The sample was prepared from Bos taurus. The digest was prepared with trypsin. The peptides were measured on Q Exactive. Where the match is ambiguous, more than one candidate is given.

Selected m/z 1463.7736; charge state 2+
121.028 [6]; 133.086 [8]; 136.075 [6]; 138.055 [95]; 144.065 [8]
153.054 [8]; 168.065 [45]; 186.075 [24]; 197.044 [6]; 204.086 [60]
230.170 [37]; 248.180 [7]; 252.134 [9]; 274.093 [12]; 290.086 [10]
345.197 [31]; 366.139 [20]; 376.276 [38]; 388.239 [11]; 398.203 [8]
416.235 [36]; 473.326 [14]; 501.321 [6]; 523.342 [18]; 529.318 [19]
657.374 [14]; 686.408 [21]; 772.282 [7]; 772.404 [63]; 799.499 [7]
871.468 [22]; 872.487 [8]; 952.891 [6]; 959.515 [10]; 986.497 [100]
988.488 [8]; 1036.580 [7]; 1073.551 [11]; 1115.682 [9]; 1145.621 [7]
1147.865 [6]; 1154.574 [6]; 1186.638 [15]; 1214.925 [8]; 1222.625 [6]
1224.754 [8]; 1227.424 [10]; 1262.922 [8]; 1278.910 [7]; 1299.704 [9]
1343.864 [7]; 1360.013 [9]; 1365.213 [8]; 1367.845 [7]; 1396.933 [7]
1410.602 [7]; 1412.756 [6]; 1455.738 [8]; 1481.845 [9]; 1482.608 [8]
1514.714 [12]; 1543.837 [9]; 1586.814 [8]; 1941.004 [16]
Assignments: 136.08 (imm. Y), 230.17 (intact tag), 345.20 (b1), 376.28 (y1), 388.24 (a2), 398.20 (int. PATQ), 416.24 (b2), 501.32 (a3), 523.34 (y2), 529.32 (b3), 657.37 (b4), 686.41 (y3), 772.40 (b5), 799.50 (y4), 871.47 (b6), 959.52 (y5), 986.50 (b7), 1073.55 (y6), 1154.57 (b9), 1186.64 (y7), 1514.71 (b12), 1543.84 (y10)
Proposed peptides:
1. [+229.1629]-DALQDVDPATQMLLLNC[+57.0215]LYFK[+229.1629]: secure, 99%
Formula: C126[13C]8H214N28[15N]2O38S2 | Intensity explained: 48% | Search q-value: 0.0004 | Protein: Serpin family D member 1 (SERPIND1, F6R4P6) | Position in protein: 343-363 | Organism: Bos taurus | Neutral mass: 2925.533 Da | Order not fixed by the main ion series: P8-A9, T10-Q11